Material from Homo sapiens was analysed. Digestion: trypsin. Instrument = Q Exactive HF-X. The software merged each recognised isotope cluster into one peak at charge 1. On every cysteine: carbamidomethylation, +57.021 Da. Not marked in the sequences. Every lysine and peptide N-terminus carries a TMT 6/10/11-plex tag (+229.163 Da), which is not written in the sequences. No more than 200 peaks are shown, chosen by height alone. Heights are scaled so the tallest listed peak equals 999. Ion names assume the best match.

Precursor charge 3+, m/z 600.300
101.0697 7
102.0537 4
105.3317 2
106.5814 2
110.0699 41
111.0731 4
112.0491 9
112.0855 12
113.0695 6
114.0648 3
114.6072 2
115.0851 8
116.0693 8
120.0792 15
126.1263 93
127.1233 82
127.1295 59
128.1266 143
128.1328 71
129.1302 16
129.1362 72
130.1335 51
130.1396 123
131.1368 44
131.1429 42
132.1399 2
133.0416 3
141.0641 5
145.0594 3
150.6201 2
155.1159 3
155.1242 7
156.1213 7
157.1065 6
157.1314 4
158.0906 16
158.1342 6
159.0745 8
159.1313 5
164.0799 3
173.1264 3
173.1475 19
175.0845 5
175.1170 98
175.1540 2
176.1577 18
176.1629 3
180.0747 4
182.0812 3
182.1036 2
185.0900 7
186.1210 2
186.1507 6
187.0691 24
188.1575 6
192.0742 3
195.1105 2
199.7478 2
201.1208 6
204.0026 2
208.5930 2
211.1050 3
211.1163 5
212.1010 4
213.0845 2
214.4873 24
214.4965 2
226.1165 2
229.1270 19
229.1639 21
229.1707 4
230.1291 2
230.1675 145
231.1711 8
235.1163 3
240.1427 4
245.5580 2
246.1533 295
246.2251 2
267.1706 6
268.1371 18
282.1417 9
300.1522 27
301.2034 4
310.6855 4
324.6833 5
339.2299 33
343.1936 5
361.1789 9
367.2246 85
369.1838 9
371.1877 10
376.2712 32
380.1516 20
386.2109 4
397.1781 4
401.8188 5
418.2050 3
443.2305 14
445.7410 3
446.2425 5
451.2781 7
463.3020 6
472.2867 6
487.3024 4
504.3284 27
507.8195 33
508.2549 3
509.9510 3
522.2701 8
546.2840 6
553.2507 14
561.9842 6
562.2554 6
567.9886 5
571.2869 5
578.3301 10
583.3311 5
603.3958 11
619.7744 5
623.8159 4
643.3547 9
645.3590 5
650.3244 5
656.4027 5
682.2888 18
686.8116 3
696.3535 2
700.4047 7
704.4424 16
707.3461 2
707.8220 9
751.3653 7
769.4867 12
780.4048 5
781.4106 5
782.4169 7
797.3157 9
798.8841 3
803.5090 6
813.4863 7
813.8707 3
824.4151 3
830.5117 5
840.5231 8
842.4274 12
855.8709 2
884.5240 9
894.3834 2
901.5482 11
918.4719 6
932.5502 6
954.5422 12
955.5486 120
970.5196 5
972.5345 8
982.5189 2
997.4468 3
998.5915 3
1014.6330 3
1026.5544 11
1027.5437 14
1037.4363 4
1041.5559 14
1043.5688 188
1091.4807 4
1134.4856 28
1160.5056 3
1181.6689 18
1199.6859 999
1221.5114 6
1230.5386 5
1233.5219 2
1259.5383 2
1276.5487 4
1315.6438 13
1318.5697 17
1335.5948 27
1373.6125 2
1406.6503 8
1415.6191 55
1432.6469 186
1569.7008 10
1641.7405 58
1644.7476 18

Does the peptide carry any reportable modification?
Nope.

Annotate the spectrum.
175.1170 y(1), 246.1533 y(2), 553.2507 y(4), 682.2888 y(5), 797.3157 y(6), 619.7744 y(10)++, 1335.5948 y(11), 1432.6469 y(12), 367.2246 b(1), 324.6833 b(4)++, 623.8159 b(9)++, 1406.6503 b(10), 157.1065 y(1)-H2O, 158.0906 y(1)-NH3, 229.1270 y(2)-NH3, 1037.4363 y(8)-NH3, 1134.4856 y(9)-NH3, 1221.5114 y(10)-NH3, 1318.5697 y(11)-NH3, 1415.6191 y(12)-NH3, 707.8220 y(12)-H2O++, 339.2299 a(1), 282.1417 internal-PPS, 102.0537 imm E, 110.0699 imm H, 112.0855 imm R-NH3, 120.0792 imm F, 133.0416 imm C(cam), 230.1675 cleaved tag, 126.1263 reporter, 127.1233 reporter, 127.1295 reporter, 128.1266 reporter, 128.1328 reporter, 129.1302 reporter, 129.1362 reporter, 130.1335 reporter, 130.1396 reporter, 131.1368 reporter, 131.1429 reporter, 111.0731 imm H M+1, 132.1399 reporter M+1, 230.1291 y(2)-NH3 M+1, 231.1711 cleaved tag M+1

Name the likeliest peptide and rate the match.
HPPSPTRDECFAR
P(correct): 99%

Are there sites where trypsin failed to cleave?
1, on the C-terminal side of R7.

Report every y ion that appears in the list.
y1, y2, y4, y5, y6, y10, y11 and y12.